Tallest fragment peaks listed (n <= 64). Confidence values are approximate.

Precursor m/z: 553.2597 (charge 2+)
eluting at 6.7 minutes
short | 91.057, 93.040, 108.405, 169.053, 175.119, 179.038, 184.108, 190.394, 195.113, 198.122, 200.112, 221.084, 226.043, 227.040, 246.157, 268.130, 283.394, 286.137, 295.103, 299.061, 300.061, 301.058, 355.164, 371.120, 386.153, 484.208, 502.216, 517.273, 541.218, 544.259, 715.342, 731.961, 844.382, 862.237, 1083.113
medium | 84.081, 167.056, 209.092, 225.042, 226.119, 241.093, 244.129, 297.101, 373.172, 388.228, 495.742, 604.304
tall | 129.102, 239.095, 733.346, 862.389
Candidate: DKEESEAAAR (near certain)
Modifications: none
Molecular formula: C43H72N14O20
Error: +0.1 ppm
Share of listed intensity explained: 49%
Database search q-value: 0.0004
Precursor neutral mass: 1104.505 Da
Ions assigned:
mz,ion
175.119,y1
246.157,y2
388.228,y4
517.273,y5
604.304,y6
733.346,y7
862.389,y8
495.742,y9 2+
244.129,b2
373.172,b3
502.216,b4
715.342,y7-H2O
844.382,y8-H2O
226.119,b2-H2O
355.164,b3-H2O
484.208,b4-H2O
544.259,precursor-H2O 2+
84.081,Imm-K-NH3

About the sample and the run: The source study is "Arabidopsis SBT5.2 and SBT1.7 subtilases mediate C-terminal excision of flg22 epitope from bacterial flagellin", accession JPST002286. Sample conditions: organism: Arabidopsis thaliana; strain: Columbia; material: native 2D gel piece of submerged culture medium; genotype: wild type; medium: B5 liquid medium with 1% sucrose; extract: in-gel Lys-C/trypsin digest. The proteins underwent trypsin digestion. Instrument: Q Exactive; fragmentation: HCD.